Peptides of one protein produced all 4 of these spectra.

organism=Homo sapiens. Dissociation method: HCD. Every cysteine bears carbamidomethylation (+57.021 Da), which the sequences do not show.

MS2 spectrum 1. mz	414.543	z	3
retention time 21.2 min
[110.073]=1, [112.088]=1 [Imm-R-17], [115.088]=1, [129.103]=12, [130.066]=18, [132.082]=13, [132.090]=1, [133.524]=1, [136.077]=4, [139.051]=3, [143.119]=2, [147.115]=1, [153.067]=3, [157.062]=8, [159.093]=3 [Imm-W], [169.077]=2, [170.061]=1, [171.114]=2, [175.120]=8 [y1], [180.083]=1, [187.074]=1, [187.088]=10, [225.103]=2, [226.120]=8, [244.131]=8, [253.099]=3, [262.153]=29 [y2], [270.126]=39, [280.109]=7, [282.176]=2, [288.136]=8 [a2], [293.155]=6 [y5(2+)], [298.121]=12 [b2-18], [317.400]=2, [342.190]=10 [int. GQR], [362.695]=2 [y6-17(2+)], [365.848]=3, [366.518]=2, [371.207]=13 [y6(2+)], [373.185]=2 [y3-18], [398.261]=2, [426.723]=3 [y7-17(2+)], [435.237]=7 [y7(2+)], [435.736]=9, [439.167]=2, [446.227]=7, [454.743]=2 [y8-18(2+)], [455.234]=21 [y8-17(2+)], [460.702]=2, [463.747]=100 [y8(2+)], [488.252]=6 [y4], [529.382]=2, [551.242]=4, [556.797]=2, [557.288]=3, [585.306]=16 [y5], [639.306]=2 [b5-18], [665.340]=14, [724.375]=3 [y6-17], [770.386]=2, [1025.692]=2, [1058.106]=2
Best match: EWGQRPPESR (0.99)

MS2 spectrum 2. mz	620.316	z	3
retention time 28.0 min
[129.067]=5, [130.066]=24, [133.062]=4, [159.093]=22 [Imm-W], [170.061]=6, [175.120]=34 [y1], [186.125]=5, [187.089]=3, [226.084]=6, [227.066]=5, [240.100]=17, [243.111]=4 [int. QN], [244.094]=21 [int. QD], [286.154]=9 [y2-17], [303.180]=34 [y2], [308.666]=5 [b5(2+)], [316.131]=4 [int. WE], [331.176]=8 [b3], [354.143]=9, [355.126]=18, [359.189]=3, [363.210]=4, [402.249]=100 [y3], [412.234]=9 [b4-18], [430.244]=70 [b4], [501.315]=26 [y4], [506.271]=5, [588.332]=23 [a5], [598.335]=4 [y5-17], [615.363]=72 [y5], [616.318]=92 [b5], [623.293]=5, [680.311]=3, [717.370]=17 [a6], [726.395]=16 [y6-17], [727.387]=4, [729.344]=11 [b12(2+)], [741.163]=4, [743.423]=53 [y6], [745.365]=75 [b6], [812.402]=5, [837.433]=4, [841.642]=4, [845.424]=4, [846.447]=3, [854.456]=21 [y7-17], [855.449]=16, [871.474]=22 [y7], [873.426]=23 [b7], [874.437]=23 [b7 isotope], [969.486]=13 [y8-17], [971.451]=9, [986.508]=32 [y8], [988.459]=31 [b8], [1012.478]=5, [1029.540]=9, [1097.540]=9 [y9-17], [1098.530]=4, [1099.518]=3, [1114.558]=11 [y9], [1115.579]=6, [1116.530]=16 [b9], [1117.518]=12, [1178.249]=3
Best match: RSSVWEQDQQNVVQR (0.99)

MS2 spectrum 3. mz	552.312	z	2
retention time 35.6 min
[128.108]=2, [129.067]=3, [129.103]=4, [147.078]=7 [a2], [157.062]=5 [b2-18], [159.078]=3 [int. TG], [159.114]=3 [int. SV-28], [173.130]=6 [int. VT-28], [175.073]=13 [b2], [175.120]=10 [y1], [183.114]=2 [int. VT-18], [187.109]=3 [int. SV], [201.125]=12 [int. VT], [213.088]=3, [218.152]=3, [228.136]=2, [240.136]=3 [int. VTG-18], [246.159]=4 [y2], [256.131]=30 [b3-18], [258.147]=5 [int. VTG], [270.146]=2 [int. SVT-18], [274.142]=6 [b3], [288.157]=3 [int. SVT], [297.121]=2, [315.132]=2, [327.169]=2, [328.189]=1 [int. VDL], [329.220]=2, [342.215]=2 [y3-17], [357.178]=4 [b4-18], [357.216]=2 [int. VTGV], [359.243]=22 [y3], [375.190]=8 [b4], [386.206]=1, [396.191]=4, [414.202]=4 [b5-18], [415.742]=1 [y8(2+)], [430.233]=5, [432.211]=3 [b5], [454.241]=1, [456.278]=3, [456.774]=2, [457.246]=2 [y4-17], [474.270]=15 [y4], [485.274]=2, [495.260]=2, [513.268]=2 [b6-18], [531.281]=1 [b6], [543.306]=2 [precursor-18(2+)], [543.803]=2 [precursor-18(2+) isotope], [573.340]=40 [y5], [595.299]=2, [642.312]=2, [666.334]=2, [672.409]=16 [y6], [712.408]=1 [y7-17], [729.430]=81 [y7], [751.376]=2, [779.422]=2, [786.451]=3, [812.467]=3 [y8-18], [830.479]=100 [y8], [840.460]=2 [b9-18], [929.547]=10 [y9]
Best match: SSVTGVVDLAR (0.99)

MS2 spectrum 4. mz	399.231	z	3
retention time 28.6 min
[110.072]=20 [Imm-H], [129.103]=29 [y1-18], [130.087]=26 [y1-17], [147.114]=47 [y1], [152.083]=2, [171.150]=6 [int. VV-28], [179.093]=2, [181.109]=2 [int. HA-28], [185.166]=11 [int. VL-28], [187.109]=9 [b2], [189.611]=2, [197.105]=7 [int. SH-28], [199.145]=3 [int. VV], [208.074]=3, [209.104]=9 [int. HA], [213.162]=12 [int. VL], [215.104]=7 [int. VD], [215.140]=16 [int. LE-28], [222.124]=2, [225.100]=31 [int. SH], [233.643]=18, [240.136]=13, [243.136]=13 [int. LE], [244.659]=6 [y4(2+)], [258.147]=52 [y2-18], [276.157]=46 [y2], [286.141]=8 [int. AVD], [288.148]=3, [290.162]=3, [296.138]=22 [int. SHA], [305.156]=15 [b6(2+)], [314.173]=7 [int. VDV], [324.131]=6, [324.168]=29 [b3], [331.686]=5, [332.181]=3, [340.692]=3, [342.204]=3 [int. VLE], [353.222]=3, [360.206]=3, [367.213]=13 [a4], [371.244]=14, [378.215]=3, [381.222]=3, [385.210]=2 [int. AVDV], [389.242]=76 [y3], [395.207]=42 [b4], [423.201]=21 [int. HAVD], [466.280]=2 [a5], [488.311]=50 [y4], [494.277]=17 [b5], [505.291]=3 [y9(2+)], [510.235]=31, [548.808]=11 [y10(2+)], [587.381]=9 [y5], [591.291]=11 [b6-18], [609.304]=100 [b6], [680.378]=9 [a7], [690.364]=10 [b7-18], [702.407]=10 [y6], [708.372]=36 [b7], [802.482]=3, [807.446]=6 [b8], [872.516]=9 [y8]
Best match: VSHAVDVVLEK (0.99)

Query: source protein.
Perilipin-5 (PLIN5, Q00G26).

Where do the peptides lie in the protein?
RSSVWEQDQQNVVQR (11-25), SSVTGVVDLAR (124-134), VSHAVDVVLEK (147-157), EWGQRPPESR (265-274).

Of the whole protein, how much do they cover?
Coverage = 47/463 residues = 10%.